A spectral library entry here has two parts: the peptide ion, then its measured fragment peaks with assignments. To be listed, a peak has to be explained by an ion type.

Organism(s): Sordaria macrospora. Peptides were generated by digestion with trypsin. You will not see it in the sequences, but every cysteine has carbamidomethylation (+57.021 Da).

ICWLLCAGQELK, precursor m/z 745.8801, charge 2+
129.102|0.053 "y1-H2O"
130.086|0.043 "y1-NH3"
133.043|0.069 "imm C(cam)"
147.113|0.096 "y1"
159.092|0.324 "imm W"
186.087|0.020 "internal GQ"
232.075|0.019 "internal CA"
246.127|0.178 "a2"
256.108|0.048 "b2-H2O"
260.196|0.085 "y2"
272.175|0.110 "internal WL-CO"
274.122|0.904 "b2"
300.170|0.102 "internal WL"
315.130|0.023 "internal GQE"
319.122|0.176 "internal CW-CO"
345.158|0.020 "internal LCA"
347.117|0.234 "internal CW"
371.227|0.043 "y3-H2O"
386.166|0.032 "internal AGQE"
387.205|0.039 "internal LLC"
389.239|0.060 "y3"
413.254|0.017 "internal WLL"
417.156|0.025 "internal CAGQ"
428.215|0.015 "internal GQEL"
432.201|0.016 "a3"
460.202|0.629 "b3"
500.275|0.038 "y4-NH3"
517.295|0.038 "y4"
545.289|0.079 "a4"
573.283|0.162 "b4"
574.318|0.285 "y5"
645.356|0.280 "y6"
686.366|0.015 "b5"
787.371|0.020 "y7-H2O"
788.364|0.077 "y7-NH3"
805.388|0.728 "y7"
918.473|1.000 "y8"
1031.558|0.628 "y9"
1200.608|0.031 "y10-NH3"
1217.635|0.915 "y10"
1377.667|0.049 "y11"
Certainty: 0.99

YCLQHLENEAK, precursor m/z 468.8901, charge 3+
101.069|0.032 "imm Q"
102.055|0.048 "imm E"
110.071|0.097 "imm H"
129.102|0.210 "y1-H2O"
130.086|0.076 "y1-NH3"
133.043|0.029 "imm C(cam)"
136.075|1.000 "imm Y"
147.112|0.135 "y1"
173.092|0.039 "internal EA-CO"
183.076|0.021 "internal EA-H2O"
201.088|0.043 "internal EA"
201.123|0.017 "y2-NH3"
218.150|0.154 "y2"
242.149|0.031 "internal LQ"
244.092|0.028 "internal EN"
246.126|0.117 "internal CL-CO"
274.121|0.060 "internal CL"
296.107|0.027 "a2"
324.100|0.068 "b2"
402.179|0.026 "internal CLQ"
420.714|0.104 "y7++"
461.235|0.057 "y4"
475.734|0.041 "y8-H2O++"
476.231|0.071 "y8-NH3++"
539.236|0.024 "internal CLQH"
572.268|0.035 "y5-H2O"
590.280|0.128 "y5"
703.363|0.145 "y6"
840.420|0.207 "y7"
951.446|0.045 "y8-NH3"
1081.569|0.088 "y9"
1241.593|0.221 "y10"
Certainty: 0.99